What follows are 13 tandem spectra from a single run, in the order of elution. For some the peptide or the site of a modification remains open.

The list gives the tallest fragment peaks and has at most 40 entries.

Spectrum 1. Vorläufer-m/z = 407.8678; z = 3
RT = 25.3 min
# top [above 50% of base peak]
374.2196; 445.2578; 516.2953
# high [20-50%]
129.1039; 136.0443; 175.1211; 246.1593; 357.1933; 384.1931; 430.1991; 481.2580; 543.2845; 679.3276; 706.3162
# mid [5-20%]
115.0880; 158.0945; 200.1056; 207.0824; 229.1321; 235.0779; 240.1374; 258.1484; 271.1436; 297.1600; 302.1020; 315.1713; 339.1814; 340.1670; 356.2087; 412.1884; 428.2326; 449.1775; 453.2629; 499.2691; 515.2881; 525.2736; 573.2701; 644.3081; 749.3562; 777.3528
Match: KEGDLM[Dioxidation]AAQAR (highly likely)
Ion assignments:
| m/z | ion |
|---|---|
| 158.0945 | y1-NH3 |
| 175.1211 | y1 |
| 200.1056 | int. AQ |
| 207.0824 | int. M[Dioxidation]A-CO |
| 229.1321 | y2-NH3 |
| 235.0779 | int. M[Dioxidation]A |
| 240.1374 | b2-H2O |
| 246.1593 | y2 |
| 258.1484 | b2 |
| 271.1436 | int. AAQ |
| 297.1600 | b3-H2O |
| 302.1020 | int. EGD |
| 315.1713 | b3 |
| 340.1670 | y6++ |
| 356.2087 | y3-H2O |
| 357.1933 | y3-NH3 |
| 374.2196 | y3 |
| 412.1884 | b4-H2O |
| 428.2326 | y4-NH3 |
| 430.1991 | b4 |
| 445.2578 | y4 |
| 449.1775 | int. GDLM[Dioxidation] |
| 499.2691 | y5-NH3 |
| 515.2881 | a5 |
| 516.2953 | y5 |
| 525.2736 | b5-H2O |
| 543.2845 | b5 |
| 679.3276 | y6 |
| 706.3162 | b6 |
| 749.3562 | a7 |
| 777.3528 | b7 |

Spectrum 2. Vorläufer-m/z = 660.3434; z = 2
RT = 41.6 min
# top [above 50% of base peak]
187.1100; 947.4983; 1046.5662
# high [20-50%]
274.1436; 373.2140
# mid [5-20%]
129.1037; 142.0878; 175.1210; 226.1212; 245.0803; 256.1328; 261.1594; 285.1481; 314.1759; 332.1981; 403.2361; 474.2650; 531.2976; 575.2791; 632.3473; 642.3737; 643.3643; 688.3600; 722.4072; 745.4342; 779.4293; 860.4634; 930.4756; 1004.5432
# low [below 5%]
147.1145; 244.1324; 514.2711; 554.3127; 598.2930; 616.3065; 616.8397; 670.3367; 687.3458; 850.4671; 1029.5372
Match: SK[Carboxymethyl]VSDLTQAANK (more likely than not)
Ion assignments:
| m/z | ion |
|---|---|
| 129.1037 | y1-H2O |
| 147.1145 | y1 |
| 187.1100 | int. VS |
| 244.1324 | y2-NH3 |
| 256.1328 | b2-H2O |
| 261.1594 | y2 |
| 274.1436 | b2 |
| 332.1981 | y3 |
| 373.2140 | b3 |
| 403.2361 | y4 |
| 514.2711 | y5-NH3 |
| 531.2976 | y5 |
| 575.2791 | b5 |
| 616.8397 | y11++ |
| 632.3473 | y6 |
| 688.3600 | b6 |
| 745.4342 | y7 |
| 860.4634 | y8 |
| 930.4756 | y9-NH3 |
| 947.4983 | y9 |
| 1029.5372 | y10-NH3 |
| 1046.5662 | y10 |

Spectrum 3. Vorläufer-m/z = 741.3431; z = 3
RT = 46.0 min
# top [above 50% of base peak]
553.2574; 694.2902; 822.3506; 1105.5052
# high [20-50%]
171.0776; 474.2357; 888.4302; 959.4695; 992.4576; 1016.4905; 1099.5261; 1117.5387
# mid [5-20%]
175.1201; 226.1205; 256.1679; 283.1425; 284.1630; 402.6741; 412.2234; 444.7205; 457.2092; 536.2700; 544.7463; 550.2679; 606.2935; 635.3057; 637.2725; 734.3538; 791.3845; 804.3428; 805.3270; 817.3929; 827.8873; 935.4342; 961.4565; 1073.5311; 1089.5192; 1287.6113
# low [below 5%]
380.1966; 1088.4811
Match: none found

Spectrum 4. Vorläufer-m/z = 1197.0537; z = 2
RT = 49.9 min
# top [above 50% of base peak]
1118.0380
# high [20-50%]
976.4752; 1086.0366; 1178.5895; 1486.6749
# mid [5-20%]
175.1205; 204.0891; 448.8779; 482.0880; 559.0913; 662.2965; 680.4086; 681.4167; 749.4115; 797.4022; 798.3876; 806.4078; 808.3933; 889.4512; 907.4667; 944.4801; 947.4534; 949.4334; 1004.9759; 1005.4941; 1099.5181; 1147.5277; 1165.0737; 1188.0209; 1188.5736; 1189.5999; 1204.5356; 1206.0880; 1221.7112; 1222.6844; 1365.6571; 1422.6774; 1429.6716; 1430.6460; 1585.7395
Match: TGP[Oxidation]P[Oxidation]GPP[Oxidation]GVVGPQGPTGETGPM[Oxidation]GER (less likely); TGP[Oxidation]P[Oxidation]GPP[Oxidation]GVVGPQGPTGETGP[Oxidation]MGER (less likely)
Positional isomers that this scan does not fully resolve.
Ion assignments under the best match:
| m/z | ion |
|---|---|
| 175.1205 | y1 |
| 662.2965 | y6 |
| 808.3933 | b9 |
| 889.4512 | b10-H2O |
| 907.4667 | b10 |
| 944.4801 | y20-CH4SO++ |
| 949.4334 | y9 |
| 976.4752 | y20++ |
| 1004.9759 | y21++ |
| 1086.0366 | y23-CH4SO++ |
| 1118.0380 | y23++ |
| 1147.5277 | y11 |
| 1165.0737 | prec-CH4SO++ |
| 1188.5736 | prec-NH3++ |
| 1189.5999 | b13 |
| 1204.5356 | y12 |
| 1365.6571 | y14-CH4SO |
| 1422.6774 | y15-CH4SO |
| 1429.6716 | y14 |
| 1486.6749 | y15 |
| 1585.7395 | y16 |

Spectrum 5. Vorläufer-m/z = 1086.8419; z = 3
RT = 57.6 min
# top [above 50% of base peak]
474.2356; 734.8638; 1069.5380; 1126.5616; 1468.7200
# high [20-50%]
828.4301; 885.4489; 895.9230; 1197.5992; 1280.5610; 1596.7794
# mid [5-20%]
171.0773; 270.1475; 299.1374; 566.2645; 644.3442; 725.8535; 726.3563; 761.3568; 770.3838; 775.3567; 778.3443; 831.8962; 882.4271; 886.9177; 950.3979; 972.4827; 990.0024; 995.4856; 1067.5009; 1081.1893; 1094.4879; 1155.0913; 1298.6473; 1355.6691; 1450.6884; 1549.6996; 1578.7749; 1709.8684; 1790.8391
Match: DKLNENQQVDHEVGLAWGYVSQDGGEGRR as its M+2 isotope (about even); DKLNENQQVDHEVGLAWGYVSQ[Deamidated]DGGEGRR as its M+1 isotope (less likely)
The 1 Da shift has two readings: isotope or deamidation.
Ion assignments under the best match:
| m/z | ion |
|---|---|
| 775.3567 | b13++ |
| 886.9177 | b16-H2O++ |
| 895.9230 | b16++ |
| 1094.4879 | y20++ |
| 1549.6996 | b13 |
| 1790.8391 | b16 |

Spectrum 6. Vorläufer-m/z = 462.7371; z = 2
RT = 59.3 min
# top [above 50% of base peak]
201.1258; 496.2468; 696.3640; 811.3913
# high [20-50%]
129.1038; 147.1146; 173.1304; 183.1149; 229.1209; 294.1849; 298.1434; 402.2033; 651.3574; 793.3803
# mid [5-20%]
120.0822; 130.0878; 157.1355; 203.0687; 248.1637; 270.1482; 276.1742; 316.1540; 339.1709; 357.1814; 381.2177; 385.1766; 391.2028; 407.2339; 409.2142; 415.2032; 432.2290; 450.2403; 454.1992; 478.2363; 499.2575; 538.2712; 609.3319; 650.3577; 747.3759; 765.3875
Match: IDSLSS[Formyl]FK (about even); IDSLS[Formyl]SFK (about even)
Positional isomers that this scan does not fully resolve.
Ion assignments under the best match:
| m/z | ion |
|---|---|
| 120.0822 | immonium F |
| 129.1038 | y1-H2O |
| 130.0878 | y1-NH3 |
| 147.1146 | y1 |
| 201.1258 | a2 |
| 203.0687 | int. DS |
| 229.1209 | b2 |
| 276.1742 | y2-H2O |
| 294.1849 | y2 |
| 298.1434 | b3-H2O |
| 316.1540 | b3 |
| 391.2028 | y3-H2O |
| 409.2142 | y3 |
| 478.2363 | y4-H2O |
| 496.2468 | y4 |
| 609.3319 | y5 |
| 696.3640 | y6 |
| 793.3803 | y7-H2O |
| 811.3913 | y7 |

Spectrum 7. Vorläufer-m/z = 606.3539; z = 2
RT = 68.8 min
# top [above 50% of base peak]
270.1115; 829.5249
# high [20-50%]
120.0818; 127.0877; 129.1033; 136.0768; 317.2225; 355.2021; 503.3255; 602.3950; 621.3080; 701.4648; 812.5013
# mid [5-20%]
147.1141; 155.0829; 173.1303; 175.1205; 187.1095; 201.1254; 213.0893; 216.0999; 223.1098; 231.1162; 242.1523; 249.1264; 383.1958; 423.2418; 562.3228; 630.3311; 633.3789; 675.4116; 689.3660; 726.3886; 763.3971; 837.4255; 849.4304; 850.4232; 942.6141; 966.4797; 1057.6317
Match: GPDIQVVSVGIK (almost certain)
Ion assignments:
| m/z | ion |
|---|---|
| 127.0877 | a2 |
| 129.1033 | y1-H2O |
| 147.1141 | y1 |
| 155.0829 | b2 |
| 187.1095 | int. VS |
| 213.0893 | int. PD |
| 242.1523 | int. IQ |
| 270.1115 | b3 |
| 317.2225 | y3 |
| 355.2021 | a4 |
| 383.1958 | b4 |
| 503.3255 | y5 |
| 602.3950 | y6 |
| 701.4648 | y7 |
| 812.5013 | y8-NH3 |
| 829.5249 | y8 |
| 942.6141 | y9 |
| 1057.6317 | y10 |

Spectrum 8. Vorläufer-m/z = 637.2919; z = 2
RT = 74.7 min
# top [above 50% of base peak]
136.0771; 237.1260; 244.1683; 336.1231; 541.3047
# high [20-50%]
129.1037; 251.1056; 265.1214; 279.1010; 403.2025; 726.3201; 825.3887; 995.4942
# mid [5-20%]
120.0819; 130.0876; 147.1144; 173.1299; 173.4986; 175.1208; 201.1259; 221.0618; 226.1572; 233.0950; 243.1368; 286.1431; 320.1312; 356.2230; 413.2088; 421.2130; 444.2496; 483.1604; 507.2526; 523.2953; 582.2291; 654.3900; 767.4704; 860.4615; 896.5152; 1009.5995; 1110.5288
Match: YDGLVGM[Dioxidation]FDPK (highly likely)
Ion assignments:
| m/z | ion |
|---|---|
| 120.0819 | immonium F |
| 129.1037 | y1-H2O |
| 130.0876 | y1-NH3 |
| 136.0771 | immonium Y |
| 147.1144 | y1 |
| 221.0618 | int. GM[Dioxidation] |
| 226.1572 | y2-H2O |
| 244.1683 | y2 |
| 251.1056 | a2 |
| 279.1010 | b2 |
| 286.1431 | int. DGL |
| 320.1312 | int. VGM[Dioxidation] |
| 336.1231 | b3 |
| 483.1604 | int. GM[Dioxidation]FD |
| 726.3201 | y6 |
| 825.3887 | y7 |
| 995.4942 | y9 |
| 1110.5288 | y10 |

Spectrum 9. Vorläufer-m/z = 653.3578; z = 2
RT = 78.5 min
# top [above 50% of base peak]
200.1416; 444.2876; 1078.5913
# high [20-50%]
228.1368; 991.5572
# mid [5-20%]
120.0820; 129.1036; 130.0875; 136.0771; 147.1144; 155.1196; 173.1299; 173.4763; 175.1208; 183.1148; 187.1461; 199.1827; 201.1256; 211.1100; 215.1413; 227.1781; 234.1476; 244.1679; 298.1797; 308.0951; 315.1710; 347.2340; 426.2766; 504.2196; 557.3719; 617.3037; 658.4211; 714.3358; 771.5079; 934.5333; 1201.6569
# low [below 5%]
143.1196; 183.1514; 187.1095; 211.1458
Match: NLSGM[Dioxidation]LTLPLSK (highly likely)
Ion assignments:
| m/z | ion |
|---|---|
| 129.1036 | y1-H2O |
| 130.0875 | y1-NH3 |
| 147.1144 | y1 |
| 173.1299 | int. LS-CO |
| 183.1148 | int. LS-H2O |
| 183.1514 | int. LP-CO |
| 187.1461 | int. LT-CO |
| 200.1416 | a2 |
| 201.1256 | int. LS |
| 211.1100 | b2-NH3 |
| 211.1458 | int. LP |
| 215.1413 | int. LT |
| 228.1368 | b2 |
| 234.1476 | y2 |
| 298.1797 | int. PLS |
| 308.0951 | int. SGM[Dioxidation] |
| 315.1710 | b3 |
| 347.2340 | y3 |
| 426.2766 | y4-H2O |
| 444.2876 | y4 |
| 557.3719 | y5 |
| 658.4211 | y6 |
| 771.5079 | y7 |
| 934.5333 | y8 |
| 991.5572 | y9 |
| 1078.5913 | y10 |

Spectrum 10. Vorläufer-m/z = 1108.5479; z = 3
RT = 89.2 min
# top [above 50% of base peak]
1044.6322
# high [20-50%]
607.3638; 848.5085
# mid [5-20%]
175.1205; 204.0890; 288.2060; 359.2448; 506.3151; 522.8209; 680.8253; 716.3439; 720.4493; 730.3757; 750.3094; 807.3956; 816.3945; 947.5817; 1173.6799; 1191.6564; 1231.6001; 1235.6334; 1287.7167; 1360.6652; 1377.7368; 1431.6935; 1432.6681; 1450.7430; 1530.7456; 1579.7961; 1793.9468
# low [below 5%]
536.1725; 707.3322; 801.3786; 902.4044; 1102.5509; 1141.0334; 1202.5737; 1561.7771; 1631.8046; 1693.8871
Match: not identified

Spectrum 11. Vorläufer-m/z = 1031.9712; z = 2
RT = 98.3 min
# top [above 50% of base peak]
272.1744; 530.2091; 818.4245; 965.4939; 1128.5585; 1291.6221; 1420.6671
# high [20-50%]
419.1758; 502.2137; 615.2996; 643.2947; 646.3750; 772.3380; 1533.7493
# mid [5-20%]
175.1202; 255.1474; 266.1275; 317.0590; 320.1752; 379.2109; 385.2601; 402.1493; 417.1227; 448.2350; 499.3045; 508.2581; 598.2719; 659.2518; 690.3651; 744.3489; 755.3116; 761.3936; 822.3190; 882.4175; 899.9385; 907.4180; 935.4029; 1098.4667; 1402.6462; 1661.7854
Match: IC[Trioxidation]HQIEYYFGDFNLPR (highly likely)
Ion assignments:
| m/z | ion |
|---|---|
| 175.1202 | y1 |
| 255.1474 | y2-NH3 |
| 266.1275 | int. HQ |
| 272.1744 | y2 |
| 379.2109 | int. HQI |
| 385.2601 | y3 |
| 402.1493 | b3 |
| 417.1227 | int. C[Trioxidation]HQ |
| 499.3045 | y4 |
| 502.2137 | a4 |
| 508.2581 | int. HQIE |
| 530.2091 | b4 |
| 615.2996 | a5 |
| 643.2947 | b5 |
| 646.3750 | y5 |
| 755.3116 | b6-NH3 |
| 772.3380 | b6 |
| 818.4245 | y7 |
| 899.9385 | y14++ |
| 935.4029 | b7 |
| 965.4939 | y8 |
| 1098.4667 | b8 |
| 1128.5585 | y9 |
| 1291.6221 | y10 |
| 1402.6462 | y11-H2O |
| 1420.6671 | y11 |
| 1533.7493 | y12 |

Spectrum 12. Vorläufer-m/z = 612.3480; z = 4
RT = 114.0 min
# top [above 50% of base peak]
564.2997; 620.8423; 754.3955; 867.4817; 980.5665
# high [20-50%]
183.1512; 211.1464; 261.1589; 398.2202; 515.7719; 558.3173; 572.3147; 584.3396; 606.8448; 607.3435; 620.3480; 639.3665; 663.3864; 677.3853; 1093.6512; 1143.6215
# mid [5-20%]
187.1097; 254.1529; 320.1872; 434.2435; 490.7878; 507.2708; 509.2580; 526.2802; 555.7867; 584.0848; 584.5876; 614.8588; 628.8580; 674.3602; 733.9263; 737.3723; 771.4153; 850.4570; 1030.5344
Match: IPPGVFSK[Carboxymethyl]LENLLLLDLQHNK (more likely than not)
Ion assignments:
| m/z | ion |
|---|---|
| 183.1512 | a2 |
| 211.1464 | b2 |
| 254.1529 | int. PGV |
| 261.1589 | y2 |
| 320.1872 | y5++ |
| 398.2202 | y3 |
| 434.2435 | y7++ |
| 490.7878 | y8++ |
| 509.2580 | y4-NH3 |
| 526.2802 | y4 |
| 584.0848 | y20++++ |
| 584.3396 | y20++++ isotope |
| 584.5876 | y20++++ 2nd isotope |
| 620.8423 | b11++ |
| 639.3665 | y5 |
| 674.3602 | int. PGVFSK[Carboxymethyl] |
| 677.3853 | b12++ |
| 733.9263 | b13++ |
| 737.3723 | y6-NH3 |
| 754.3955 | y6 |
| 850.4570 | y7-NH3 |
| 867.4817 | y7 |
| 980.5665 | y8 |
| 1093.6512 | y9 |

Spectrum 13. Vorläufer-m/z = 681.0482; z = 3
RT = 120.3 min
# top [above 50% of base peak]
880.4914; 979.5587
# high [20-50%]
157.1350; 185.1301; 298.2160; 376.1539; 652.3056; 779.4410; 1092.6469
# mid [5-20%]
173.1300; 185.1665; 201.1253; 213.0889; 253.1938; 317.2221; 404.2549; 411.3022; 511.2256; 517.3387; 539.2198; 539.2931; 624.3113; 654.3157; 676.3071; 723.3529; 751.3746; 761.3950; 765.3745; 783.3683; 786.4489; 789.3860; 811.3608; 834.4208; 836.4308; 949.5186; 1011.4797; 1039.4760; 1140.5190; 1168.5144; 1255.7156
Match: ALLLPDYYLVTVM[Dioxidation]LSGIK (highly likely)
Ion assignments:
| m/z | ion |
|---|---|
| 157.1350 | a2 |
| 173.1300 | int. VT-CO |
| 185.1301 | b2 |
| 201.1253 | int. VT |
| 213.0889 | int. PD |
| 298.2160 | b3 |
| 317.2221 | y3 |
| 376.1539 | int. PDY |
| 404.2549 | y4 |
| 411.3022 | b4 |
| 517.3387 | y5 |
| 539.2198 | int. PDYY |
| 539.2931 | int. YYLV |
| 652.3056 | int. PDYYL |
| 751.3746 | int. PDYYLV |
| 779.4410 | y7 |
| 786.4489 | b7 |
| 880.4914 | y8 |
| 949.5186 | b8 |
| 979.5587 | y9 |
| 1092.6469 | y10 |
| 1255.7156 | y11 |

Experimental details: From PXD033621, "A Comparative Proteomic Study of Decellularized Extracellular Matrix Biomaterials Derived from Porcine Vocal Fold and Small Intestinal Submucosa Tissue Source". The sample was obtained from Sus scrofa. Vocal fold dECM made by NaCl lysis, nuclease and isopropanol washes, then cryomilling. Lysates run as a single stacking gel band, reduced with DTT, alkylated with iodoacetic acid, trypsin digested. Nano-LC C18 3 h gradient, Orbitrap Fusion, HCD top speed. The protein sample was treated with trypsin for digestion. Tandem mass spectra were obtained on Orbitrap Fusion.